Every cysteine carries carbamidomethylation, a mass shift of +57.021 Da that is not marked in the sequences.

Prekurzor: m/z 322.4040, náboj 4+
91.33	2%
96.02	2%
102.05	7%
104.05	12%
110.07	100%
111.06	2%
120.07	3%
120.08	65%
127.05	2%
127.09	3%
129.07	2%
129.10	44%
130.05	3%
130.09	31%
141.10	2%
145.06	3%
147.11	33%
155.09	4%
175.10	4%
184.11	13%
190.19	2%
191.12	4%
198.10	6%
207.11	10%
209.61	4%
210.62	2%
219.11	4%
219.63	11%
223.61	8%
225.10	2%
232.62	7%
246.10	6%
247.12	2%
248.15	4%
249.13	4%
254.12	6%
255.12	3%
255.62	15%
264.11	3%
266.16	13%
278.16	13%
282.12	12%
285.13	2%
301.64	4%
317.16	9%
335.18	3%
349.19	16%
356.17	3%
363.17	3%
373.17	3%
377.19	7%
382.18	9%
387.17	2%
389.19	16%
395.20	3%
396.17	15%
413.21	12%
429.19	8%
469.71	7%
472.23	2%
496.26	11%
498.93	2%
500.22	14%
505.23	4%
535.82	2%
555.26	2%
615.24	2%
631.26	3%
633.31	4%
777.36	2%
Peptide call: HKEN(+0.98)GSHFAMK
Confidence in the match: near certain
PTMs: deamidation on N4; Elemental formula: C55H83N17O17S; Error: -0.4 ppm; Measured neutral mass: 1285.587 Da; Order not fixed by the main ion series: H1-K2, G5-S6
Interpreted peaks:
* 147.11 = y1 +K
* 278.16 = y2 +M
* 349.19 = y3 +A
* 496.26 = y4 +F
* 633.31 = y5 +H
* 317.16 = y5 2+
* 777.36 = y7 +GS
* 389.19 = y7 2+
* 266.16 = b2 +HK
* 395.20 = b3 +E
* 198.10 = b3 2+
* 255.62 = b4 2+ +N(+0.98)
* 396.17 = b7 2+ +GSH
* 469.71 = b8 2+ +F
* 505.23 = b9 2+ +A
* 129.10 = y1-H2O
* 130.09 = y1-NH3
* 248.15 = b2-H2O
* 249.13 = b2-NH3
* 377.19 = b3-H2O
* 387.17 = b7-H2O 2+
* 127.05 = int(GS-H2O)
* 145.06 = int(GS)
* 191.12 = int(FA-CO)
* 219.11 = int(FA)
* 225.10 = int(SH)
* 264.11 = int(GSH-H2O)
* 282.12 = int(GSH)
* 285.13 = int(HF)
* 356.17 = int(HFA)
* 373.17 = int(KEN(+0.98))
* 429.19 = int(GSHF)
* 102.05 = imm(E)
* 104.05 = imm(M)
* 110.07 = imm(H)
* 120.08 = imm(F)

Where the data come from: Sample source (organism): Xenopus tropicalis. Experimental condition: material: whole embryo lysate, soluble fraction; genotype: mink1 crispant; treatment: Cas9 with mink1 sgRNA injection; time: stage 12. Analysis was carried out on LTQ Orbitrap Elite.